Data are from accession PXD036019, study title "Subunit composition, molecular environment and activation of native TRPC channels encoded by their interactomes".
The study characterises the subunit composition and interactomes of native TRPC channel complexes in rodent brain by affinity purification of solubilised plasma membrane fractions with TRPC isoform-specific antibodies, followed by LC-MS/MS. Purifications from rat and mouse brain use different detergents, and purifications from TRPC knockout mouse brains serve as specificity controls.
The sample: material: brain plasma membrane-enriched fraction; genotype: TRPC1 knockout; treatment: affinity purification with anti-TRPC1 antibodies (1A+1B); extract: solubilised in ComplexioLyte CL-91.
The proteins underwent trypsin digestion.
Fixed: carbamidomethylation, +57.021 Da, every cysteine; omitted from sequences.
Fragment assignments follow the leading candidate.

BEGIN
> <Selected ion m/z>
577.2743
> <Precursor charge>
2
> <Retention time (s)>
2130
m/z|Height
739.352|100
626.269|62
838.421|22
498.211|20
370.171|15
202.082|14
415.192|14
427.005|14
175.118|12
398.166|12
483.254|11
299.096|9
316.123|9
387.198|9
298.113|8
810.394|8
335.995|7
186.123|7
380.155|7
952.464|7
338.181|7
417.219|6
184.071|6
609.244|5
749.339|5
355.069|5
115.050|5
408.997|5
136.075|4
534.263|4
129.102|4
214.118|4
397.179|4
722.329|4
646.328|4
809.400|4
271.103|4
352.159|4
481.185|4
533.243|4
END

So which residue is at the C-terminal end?
Arginine, R.

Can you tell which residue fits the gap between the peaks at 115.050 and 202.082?
Difference 87.032, in line with serine (S) (residue mass 87.032).

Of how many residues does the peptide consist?
Number of residues: 10.

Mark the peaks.
175.118	y1 +R
338.181	y2 +Y
498.211	y3 +C
626.269	y4 +Q
739.352	y5 +I
838.421	y6 +V
952.464	y7 +N
115.050	b2 +GG
202.082	b3 +S
316.123	b4 +N
415.192	b5 +V
481.185	y3-NH3
609.244	y4-NH3
722.329	y5-NH3
184.071	b3-H2O
298.113	b4-H2O
299.096	b4-NH3
397.179	b5-H2O
398.166	b5-NH3
387.198	a5
186.123	internal-NV-CO
214.118	internal-NV
136.075	imm. Y

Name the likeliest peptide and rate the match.
GGSNVIQCYR (99%)